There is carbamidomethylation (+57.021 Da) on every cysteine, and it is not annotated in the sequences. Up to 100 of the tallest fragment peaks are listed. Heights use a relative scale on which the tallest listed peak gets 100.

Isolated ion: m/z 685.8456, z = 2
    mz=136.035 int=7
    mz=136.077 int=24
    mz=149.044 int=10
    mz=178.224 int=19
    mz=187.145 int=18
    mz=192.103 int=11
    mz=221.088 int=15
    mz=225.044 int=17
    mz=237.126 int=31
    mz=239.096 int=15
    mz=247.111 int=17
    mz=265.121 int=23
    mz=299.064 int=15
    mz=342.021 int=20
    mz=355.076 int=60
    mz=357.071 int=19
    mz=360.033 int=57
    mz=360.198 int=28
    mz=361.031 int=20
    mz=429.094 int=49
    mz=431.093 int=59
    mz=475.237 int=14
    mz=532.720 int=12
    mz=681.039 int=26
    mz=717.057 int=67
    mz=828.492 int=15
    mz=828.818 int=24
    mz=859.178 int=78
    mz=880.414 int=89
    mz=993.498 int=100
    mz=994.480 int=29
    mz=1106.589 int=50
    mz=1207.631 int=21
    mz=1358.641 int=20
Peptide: YTILDDENFLK
Confidence in the match: high
Other possibilities: none
Formula: C63H95N13O21 | Error: +0.1 ppm | Intensity explained: 35% | Cleavages seen: 4 of 10 | Protein match: Flavin-containing monooxygenase (Fmo2, Q95V23) | Position in protein: 413-423 | Organism: Drosophila melanogaster | Residues whose order the peaks leave open: D5-K11
What each peak is: 880.414 = y7; 993.498 = y8; 1106.589 = y9; 1207.631 = y10; 265.121 = b2; 247.111 = b2-H2O; 360.198 = b3-H2O; 237.126 = a2; 136.077 = imm. Y

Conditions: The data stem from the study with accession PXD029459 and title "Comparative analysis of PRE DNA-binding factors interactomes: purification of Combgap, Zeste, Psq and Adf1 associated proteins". The sample comes from Drosophila melanogaster. Proteins were cut into peptides with trypsin. Instrument | Orbitrap Fusion Lumos.